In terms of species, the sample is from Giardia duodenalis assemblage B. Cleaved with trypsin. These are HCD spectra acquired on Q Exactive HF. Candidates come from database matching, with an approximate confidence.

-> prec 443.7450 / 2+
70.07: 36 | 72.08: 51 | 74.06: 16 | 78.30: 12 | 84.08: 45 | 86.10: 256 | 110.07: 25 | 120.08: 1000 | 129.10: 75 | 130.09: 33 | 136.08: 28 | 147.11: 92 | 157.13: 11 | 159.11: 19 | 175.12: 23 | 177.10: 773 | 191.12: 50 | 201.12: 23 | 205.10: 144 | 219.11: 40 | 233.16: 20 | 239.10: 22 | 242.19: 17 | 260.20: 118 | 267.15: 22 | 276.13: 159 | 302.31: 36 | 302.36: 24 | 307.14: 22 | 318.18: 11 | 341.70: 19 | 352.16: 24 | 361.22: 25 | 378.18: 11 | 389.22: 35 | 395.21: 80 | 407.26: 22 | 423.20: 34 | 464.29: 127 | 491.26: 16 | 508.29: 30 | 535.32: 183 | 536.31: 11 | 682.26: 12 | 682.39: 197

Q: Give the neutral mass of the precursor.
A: 885.475 Da. Working: subtract the proton mass 1.00728 from the m/z, then multiply by 2.

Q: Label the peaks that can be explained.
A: Imm-K-NH3 at 84.08 | Imm-L/I at 86.10 | Imm-F at 120.08 | y1-H2O at 129.10 | y1-NH3 at 130.09 | y1 at 147.11 | a2 at 177.10 | FA-CO internal at 191.12 | b2 at 205.10 | FA internal at 219.11 | y2-H2O at 242.19 | y2 at 260.20 | FAG internal at 276.13 | y6++ at 341.70 | b3 at 352.16 | AGFL internal at 389.22 | a4 at 395.21 | y3 at 407.26 | b4 at 423.20 | y4 at 464.29 | y5 at 535.32 | y6 at 682.39

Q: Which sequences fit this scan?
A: GFFAGFLK
Conf.: 99%
Close rivals: -

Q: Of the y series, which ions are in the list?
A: y1, y2, y3, y4, y5 and y6.

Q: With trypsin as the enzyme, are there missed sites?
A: No, none.